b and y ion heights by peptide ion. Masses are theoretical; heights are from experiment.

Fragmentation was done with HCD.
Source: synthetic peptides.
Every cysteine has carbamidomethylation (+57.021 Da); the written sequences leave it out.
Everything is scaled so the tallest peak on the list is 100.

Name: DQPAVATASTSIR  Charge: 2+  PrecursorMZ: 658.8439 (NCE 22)
537.301  100 (y11(2+))
1073.595  32 (y11)
806.437  25 (y8)
244.093  19 (b2)
511.251  10 (b5)
735.400  10 (y7)
905.505  9 (y9)
412.183  7 (b4)
563.315  5 (y5)
634.352  5 (y6)
582.288  3 (b6)
976.542  3 (y10)
341.146  2 (b3)
476.283  2 (y4)
683.336  2 (b7)
754.373  1 (b8)

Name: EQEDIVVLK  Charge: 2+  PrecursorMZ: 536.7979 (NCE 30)
260.197  100 (y2)
815.487  95 (y7)
359.265  91 (y3)
458.334  78 (y4)
147.113  65 (y1)
686.445  59 (y6)
571.418  31 (y5)
258.108  20 (b2)
615.262  4 (b5)
714.330  4 (b6)
472.277  3 (y8(2+))

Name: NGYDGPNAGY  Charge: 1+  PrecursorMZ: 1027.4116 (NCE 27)
521.235  100 (y5)
578.257  75 (y6)
789.316  71 (b8)
693.284  31 (y7)
846.338  16 (b9)
718.279  14 (b7)
856.347  14 (y8)
335.135  11 (b3)
913.369  11 (y9)
507.183  8 (b5)
450.162  6 (b4)
172.072  5 (b2)
604.236  3 (b6)

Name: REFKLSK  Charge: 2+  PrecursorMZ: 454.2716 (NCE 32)
561.314  100 (b4)
234.145  79 (y2)
674.398  70 (b5)
147.113  58 (y1)
761.430  38 (b6)
433.219  35 (b3)
337.703  27 (b5(2+))
381.219  21 (b6(2+))

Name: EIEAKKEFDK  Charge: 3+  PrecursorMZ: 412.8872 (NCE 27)
433.243  100 (y7(2+))
497.764  68 (y8(2+))
147.113  44 (y1)
397.724  31 (y6(2+))
545.774  27 (b9(2+))
409.208  19 (y3)
538.251  16 (y4)
666.346  16 (y5)
262.140  15 (y2)
333.676  11 (y5(2+))
554.306  9 (y9(2+))
243.134  8 (b2)
794.441  3 (y6)
488.261  1 (b8(2+))
865.478  1 (y7)

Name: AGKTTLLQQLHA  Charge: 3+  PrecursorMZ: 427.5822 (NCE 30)
572.340  100 (b6)
227.114  70 (y2)
596.315  36 (y5)
340.198  33 (y3)
459.256  27 (b5)
468.257  22 (y4)
709.399  17 (y6)
685.424  11 (b7)
257.161  8 (b3)
358.208  7 (b4)
355.203  5 (y6(2+))
129.066  4 (b2)
286.674  3 (b6(2+))
298.661  3 (y5(2+))
923.531  3 (y8)

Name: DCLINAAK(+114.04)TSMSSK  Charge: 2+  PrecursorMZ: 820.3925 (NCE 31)
1138.552  100 (y10)
276.065  81 (b2)
389.149  75 (b3)
953.472  45 (y8)
1024.509  45 (y9)
1251.636  34 (y11)
640.297  30 (y6)
882.435  29 (y7)
539.249  14 (y5)
321.177  12 (y3)
687.313  12 (b6)
502.233  11 (b4)
452.217  7 (y4)
626.322  7 (y11(2+))
682.864  7 (y12(2+))
1364.720  7 (y12)
147.113  6 (y1)
234.145  5 (y2)
569.780  5 (y10(2+))
616.276  4 (b5)
758.350  4 (b7)
762.879  3 (y13(2+))
1000.488  3 (b8)

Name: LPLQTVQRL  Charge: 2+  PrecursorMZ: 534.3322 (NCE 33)
744.436  100 (y6)
477.790  88 (y8(2+))
857.520  77 (y7)
616.378  63 (y5)
211.144  46 (b2)
954.573  27 (y8)
515.330  16 (y4)
416.262  12 (y3)
468.785  12 (b8(2+))
324.228  6 (b3)
288.203  5 (y2)
452.287  5 (b4)
372.722  3 (y6(2+))
429.264  2 (y7(2+))
132.102  1 (y1)
553.334  1 (b5)

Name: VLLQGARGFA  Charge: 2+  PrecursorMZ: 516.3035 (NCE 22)
410.227  100 (y8(2+))
213.160  95 (b2)
819.447  74 (y8)
578.305  65 (y6)
706.363  59 (y7)
326.244  28 (b3)
471.780  26 (b9(2+))
454.302  17 (b4)
466.769  14 (y9(2+))
353.685  8 (y7(2+))
521.283  7 (y5)
932.531  7 (y9)
450.246  6 (y4)
738.462  5 (b7)
294.145  4 (y3)
795.484  4 (b8)
398.245  3 (b8(2+))
237.123  2 (y2)
511.324  2 (b5)
582.361  2 (b6)
942.552  2 (b9)